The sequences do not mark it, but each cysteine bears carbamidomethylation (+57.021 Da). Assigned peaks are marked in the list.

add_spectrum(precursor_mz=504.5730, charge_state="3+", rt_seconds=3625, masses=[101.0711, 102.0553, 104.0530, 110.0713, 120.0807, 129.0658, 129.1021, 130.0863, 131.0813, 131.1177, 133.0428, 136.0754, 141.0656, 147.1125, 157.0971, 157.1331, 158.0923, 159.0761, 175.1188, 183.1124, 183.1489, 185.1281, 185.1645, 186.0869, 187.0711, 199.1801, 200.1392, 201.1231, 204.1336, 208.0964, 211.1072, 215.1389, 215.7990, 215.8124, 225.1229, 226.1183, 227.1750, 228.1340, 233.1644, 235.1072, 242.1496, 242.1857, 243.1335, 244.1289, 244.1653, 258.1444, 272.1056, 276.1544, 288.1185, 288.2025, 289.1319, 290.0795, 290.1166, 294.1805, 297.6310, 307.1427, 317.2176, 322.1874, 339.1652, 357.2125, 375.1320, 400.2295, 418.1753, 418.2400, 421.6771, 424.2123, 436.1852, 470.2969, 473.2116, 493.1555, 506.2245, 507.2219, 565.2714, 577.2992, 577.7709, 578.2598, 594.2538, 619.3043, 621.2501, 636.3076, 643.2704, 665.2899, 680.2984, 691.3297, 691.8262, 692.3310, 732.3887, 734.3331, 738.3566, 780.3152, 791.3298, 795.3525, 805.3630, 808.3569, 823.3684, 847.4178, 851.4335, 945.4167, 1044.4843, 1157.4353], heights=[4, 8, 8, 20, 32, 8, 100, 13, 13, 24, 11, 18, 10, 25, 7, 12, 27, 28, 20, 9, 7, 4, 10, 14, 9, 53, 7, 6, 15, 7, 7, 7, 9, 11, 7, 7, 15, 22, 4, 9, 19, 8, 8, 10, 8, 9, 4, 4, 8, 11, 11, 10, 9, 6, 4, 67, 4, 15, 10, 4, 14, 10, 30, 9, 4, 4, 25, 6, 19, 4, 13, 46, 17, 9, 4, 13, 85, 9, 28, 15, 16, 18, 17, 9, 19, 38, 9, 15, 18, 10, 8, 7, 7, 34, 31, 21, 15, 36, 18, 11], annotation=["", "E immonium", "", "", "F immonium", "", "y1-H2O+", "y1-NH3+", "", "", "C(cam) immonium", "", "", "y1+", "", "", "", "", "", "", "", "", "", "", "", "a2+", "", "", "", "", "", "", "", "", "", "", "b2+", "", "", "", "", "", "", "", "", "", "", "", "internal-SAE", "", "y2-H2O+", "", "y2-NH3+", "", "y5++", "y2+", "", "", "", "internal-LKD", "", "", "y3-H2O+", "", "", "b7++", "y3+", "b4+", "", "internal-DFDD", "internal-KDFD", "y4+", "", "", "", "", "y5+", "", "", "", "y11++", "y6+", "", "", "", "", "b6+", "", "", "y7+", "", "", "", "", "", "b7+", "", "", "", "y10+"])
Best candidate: LLKDFDDASAECK (confidence 99%)
Modifications: only the fixed ones | Calculated mass: 1510.6974 Da | Error: -0.1 ppm | Bonds covered: 10 of 12 | Order taken from the database: F5-D6

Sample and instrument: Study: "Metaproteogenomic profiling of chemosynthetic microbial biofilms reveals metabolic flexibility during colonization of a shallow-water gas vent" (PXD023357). Recorded for this sample: organism: microbial mat metagenome (Epsilon- and Gammaproteobacteria); material: filamentous microbial biofilm; setting: shallow-water marine gas vent, about 3 m depth; extract: total protein, Laemmli buffer and urea, in-gel trypsin digest; method: label-free nanoLC-MS/MS, C18, Q Exactive HF, data-dependent acquisition. Protease for the digest: trypsin.